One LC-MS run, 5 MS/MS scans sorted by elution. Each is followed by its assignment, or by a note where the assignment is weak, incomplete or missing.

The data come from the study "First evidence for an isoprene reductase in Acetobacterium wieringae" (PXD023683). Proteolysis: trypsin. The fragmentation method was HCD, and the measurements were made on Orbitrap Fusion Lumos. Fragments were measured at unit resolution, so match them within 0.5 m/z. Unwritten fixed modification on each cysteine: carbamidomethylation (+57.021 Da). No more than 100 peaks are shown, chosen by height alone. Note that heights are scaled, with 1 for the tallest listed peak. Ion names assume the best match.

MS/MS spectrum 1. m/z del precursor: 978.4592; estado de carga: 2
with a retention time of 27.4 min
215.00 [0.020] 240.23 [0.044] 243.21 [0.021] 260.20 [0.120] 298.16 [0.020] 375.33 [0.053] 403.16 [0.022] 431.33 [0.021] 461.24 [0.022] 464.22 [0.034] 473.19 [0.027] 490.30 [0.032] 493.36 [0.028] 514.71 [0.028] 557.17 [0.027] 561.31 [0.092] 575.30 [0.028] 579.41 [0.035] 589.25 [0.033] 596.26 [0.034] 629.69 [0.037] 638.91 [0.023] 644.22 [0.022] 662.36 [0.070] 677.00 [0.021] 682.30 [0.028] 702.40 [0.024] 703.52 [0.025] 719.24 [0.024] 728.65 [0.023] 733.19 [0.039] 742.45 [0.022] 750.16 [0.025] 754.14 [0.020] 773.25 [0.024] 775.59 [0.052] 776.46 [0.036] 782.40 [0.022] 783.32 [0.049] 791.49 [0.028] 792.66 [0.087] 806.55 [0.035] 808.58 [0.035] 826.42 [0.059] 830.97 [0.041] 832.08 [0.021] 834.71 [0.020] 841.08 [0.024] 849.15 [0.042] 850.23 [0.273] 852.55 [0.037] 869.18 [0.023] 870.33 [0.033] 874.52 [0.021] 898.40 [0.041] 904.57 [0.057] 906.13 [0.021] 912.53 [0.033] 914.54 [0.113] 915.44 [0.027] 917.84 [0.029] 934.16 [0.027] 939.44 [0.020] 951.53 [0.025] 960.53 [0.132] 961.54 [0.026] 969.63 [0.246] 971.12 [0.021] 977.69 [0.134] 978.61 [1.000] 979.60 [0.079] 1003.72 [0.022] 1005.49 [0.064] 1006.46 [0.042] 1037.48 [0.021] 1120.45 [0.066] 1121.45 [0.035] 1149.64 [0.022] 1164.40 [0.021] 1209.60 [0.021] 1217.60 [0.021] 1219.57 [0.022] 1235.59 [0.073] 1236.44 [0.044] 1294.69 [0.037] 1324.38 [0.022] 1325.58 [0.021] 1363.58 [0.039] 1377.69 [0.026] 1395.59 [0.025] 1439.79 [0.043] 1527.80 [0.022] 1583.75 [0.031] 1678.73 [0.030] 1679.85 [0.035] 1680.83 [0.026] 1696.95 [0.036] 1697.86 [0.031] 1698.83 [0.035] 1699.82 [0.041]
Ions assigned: 260.20 = y2 +LK, 375.33 = y3 +D, 490.30 = y4 +D, 561.31 = y5 +A, 662.36 = y6 +T, 904.57 = y8 +EL, 1005.49 = y9 +T, 1120.45 = y10 +D, 1235.59 = y11 +D, 1363.58 = y12 +K, 1583.75 = y14 +GY, 792.66 = y14(2+), 1698.83 = y15 +N[Deamidated], 850.23 = y15(2+), 951.53 = b8, 1294.69 = b11 +TEL, 1395.59 = b12 +T, 791.49 = b14(2+) +AD, 243.21 = y2-NH3, 644.22 = y6-H2O, 1217.60 = y11-H2O, 240.23 = b2-H2O, 575.30 = b5-H2O, 1164.40 = b10-NH3, 1377.69 = b12-H2O, 1678.73 = b15-H2O, 969.63 = precursor-H2O(2+), 1006.46 = y9 M+1, 1121.45 = y10 M+1, 1236.44 = y11 M+1, 1699.82 = y15 M+1
Hits:
1) EKN[Deamidated]GYKDDTELTADDLK (confidence 0.98)

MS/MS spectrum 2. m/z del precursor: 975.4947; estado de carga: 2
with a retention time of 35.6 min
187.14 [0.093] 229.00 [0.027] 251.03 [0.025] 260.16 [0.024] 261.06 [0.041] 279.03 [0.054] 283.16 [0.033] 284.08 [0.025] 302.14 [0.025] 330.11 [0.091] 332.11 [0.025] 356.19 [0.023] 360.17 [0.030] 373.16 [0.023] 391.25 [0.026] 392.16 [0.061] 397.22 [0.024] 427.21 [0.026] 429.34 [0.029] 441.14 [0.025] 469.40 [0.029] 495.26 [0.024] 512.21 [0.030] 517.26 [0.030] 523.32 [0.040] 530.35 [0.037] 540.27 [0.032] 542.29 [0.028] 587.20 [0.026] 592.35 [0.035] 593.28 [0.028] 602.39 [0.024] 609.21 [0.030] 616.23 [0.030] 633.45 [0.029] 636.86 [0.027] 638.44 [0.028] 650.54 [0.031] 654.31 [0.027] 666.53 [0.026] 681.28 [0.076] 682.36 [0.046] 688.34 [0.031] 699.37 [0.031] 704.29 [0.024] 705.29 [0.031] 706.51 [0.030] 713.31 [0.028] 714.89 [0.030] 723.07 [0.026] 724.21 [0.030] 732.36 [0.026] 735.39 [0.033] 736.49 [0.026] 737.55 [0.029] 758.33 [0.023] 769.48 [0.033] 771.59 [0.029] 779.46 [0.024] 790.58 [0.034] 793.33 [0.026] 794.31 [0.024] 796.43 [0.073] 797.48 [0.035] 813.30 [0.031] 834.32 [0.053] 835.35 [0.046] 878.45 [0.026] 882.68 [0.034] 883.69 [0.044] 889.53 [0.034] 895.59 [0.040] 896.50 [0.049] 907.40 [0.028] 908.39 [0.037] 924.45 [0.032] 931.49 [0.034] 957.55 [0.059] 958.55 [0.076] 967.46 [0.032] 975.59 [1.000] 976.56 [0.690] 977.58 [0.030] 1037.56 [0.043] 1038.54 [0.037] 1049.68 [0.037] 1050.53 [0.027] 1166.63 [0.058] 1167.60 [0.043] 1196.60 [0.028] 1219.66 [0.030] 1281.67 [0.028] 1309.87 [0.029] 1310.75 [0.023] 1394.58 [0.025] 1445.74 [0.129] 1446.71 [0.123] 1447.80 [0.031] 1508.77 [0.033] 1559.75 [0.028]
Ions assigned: 261.06 = y2 +NK, 360.17 = y3 +V, 523.32 = y4 +Y, 681.28 = y6 +GT, 796.43 = y7 +N[Deamidated], 924.45 = y8 +Q, 1037.56 = y9 +L, 1166.63 = y10 +E, 330.11 = b3 +TID, 907.40 = y8-NH3, 540.27 = b5-NH3, 654.31 = b6-NH3, 896.50 = b8-NH3, 187.14 = a2, 302.14 = a3, 797.48 = y7 M+1, 1167.60 = y10 M+1
Hits:
1) TIDLNNLELQN[Deamidated]GTYVNK (confidence 0.95)

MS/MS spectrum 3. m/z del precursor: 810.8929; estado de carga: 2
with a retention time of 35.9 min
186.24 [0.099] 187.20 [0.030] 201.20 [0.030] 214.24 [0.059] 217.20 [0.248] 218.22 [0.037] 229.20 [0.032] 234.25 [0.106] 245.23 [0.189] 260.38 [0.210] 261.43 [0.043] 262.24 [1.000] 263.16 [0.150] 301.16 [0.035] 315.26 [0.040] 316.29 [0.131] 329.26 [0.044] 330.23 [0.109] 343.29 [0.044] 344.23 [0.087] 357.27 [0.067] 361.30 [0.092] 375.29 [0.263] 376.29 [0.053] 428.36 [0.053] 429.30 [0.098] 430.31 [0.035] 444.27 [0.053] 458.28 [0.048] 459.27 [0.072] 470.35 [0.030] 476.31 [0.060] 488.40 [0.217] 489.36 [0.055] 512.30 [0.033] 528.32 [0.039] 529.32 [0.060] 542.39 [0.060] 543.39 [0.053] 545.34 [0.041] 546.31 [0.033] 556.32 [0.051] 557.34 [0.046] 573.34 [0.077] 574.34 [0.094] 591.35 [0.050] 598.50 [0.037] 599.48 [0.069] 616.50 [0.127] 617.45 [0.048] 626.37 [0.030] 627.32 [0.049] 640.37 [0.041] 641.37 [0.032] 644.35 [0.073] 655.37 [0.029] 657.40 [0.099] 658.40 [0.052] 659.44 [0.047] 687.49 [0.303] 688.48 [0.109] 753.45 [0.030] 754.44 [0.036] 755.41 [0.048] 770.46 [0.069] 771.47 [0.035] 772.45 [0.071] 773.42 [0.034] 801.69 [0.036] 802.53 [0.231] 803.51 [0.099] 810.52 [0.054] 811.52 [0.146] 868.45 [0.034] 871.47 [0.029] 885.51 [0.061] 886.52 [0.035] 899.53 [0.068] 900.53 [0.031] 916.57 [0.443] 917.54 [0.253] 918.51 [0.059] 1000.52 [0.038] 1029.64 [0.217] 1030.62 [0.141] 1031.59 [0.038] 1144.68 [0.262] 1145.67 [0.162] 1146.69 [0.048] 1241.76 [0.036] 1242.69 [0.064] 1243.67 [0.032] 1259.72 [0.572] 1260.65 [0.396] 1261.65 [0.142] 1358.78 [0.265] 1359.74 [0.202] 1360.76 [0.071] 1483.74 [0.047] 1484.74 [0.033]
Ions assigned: 260.38 = y2 +LK, 375.29 = y3 +D, 488.40 = y4 +I, 616.50 = y5 +Q, 687.49 = y6 +A, 802.53 = y7 +D, 917.54 = y8 +N[Deamidated], 1030.62 = y9 +L, 1145.67 = y10 +D, 1260.65 = y11 +D, 1359.74 = y12 +V, 262.24 = b2 +FN, 361.30 = b3 +V, 476.31 = b4 +D, 591.35 = b5 +D, 357.27 = y3-H2O, 470.35 = y4-H2O, 598.50 = y5-H2O, 599.48 = y5-NH3, 899.53 = y8-H2O, 1242.69 = y11-H2O, 245.23 = b2-NH3, 343.29 = b3-H2O, 344.23 = b3-NH3, 458.28 = b4-H2O, 574.34 = b5-NH3, 916.57 = b8-H2O, 234.25 = a2, 376.29 = y3 M+1, 489.36 = y4 M+1, 617.45 = y5 M+1, 688.48 = y6 M+1, 803.51 = y7 M+1, 918.51 = y8 M+1, 1031.59 = y9 M+1, 1146.69 = y10 M+1, 1261.65 = y11 M+1, 1360.76 = y12 M+1
Hits:
1) FNVDDLN[Deamidated]DAQIDLK (confidence 0.95)

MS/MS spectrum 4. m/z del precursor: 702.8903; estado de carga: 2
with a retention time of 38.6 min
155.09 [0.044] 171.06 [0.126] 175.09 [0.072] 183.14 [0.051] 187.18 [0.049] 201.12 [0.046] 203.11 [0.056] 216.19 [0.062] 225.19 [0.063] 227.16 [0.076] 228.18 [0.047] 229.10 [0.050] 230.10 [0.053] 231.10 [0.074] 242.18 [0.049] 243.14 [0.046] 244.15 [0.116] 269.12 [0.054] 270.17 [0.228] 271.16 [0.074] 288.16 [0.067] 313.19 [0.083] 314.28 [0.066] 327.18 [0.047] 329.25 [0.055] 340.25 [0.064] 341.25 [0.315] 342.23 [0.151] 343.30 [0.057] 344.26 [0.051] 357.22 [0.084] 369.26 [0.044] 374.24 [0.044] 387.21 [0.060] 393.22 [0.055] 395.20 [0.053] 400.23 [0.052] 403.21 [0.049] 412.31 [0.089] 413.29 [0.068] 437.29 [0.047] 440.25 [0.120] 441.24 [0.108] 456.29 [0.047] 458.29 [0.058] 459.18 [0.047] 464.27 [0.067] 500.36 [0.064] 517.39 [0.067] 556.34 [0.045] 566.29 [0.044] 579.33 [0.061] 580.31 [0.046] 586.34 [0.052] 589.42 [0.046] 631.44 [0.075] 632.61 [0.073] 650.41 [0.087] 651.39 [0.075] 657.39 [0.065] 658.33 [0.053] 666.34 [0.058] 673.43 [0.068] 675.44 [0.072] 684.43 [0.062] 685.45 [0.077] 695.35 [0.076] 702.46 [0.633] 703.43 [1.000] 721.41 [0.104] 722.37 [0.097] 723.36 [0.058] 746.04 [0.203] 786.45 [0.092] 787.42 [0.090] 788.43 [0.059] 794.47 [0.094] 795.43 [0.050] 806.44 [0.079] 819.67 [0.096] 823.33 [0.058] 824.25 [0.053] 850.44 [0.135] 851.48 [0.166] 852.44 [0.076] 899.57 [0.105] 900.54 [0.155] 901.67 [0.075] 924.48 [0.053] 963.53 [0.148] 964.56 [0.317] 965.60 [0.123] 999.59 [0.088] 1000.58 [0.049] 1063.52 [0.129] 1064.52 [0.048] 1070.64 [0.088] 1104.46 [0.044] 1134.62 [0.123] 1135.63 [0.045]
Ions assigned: 393.22 = y3 +M[Oxidation]VK, 464.27 = y4 +A, 579.33 = y5 +D, 650.41 = y6 +A, 721.41 = y7 +A, 850.44 = y8 +E, 963.53 = y9 +I, 673.43 = y13(2+), 171.06 = b2 +GL, 270.17 = b3 +V, 341.25 = b4 +A, 440.25 = b5 +V, 242.18 = a3, 412.31 = a5
Hits:
1) GLVAVIEAADAM[Oxidation]VK via the M+2 peak (confidence 0.99)

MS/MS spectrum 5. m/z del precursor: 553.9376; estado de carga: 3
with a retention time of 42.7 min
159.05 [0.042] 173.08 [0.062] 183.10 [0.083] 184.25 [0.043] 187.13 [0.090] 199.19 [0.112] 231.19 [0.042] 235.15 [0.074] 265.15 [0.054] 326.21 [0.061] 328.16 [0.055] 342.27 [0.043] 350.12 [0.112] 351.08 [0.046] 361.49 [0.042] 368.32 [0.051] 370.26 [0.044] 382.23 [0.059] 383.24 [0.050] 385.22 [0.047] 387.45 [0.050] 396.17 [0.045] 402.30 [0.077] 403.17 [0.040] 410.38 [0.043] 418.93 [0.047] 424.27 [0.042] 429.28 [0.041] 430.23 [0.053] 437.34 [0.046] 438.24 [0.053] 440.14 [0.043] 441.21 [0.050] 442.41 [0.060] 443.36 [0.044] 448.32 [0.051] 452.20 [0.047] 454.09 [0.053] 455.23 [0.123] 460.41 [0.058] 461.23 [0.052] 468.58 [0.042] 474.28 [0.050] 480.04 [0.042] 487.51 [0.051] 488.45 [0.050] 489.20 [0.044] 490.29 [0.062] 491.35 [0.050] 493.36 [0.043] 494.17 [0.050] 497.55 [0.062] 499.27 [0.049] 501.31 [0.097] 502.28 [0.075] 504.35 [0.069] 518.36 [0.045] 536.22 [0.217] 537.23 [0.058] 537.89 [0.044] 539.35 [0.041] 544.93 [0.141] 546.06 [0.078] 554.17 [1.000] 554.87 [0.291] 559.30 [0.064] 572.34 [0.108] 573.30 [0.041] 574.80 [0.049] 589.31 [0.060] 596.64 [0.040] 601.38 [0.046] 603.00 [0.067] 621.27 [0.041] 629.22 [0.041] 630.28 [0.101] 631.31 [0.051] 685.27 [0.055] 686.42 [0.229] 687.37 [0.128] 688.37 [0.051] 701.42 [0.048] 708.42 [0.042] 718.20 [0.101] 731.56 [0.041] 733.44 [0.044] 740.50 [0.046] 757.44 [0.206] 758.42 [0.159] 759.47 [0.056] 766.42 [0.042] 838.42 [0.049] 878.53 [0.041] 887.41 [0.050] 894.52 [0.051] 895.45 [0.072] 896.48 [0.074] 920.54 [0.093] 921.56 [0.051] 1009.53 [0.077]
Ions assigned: 430.23 = y4, 559.30 = y5 +E, 630.28 = y6 +A, 701.42 = y7 +A, 887.41 = y9 +AD, 536.22 = y11(2+) +IA, 589.31 = b5, 631.31 = y6 M+1
Hits:
1) DN[Deamidated]MVQIAADAAEAAIR (confidence 0.70)
2) DNMVQ[Deamidated]IAADAAEAAIR (confidence 0.05)
The fragments leave the site open.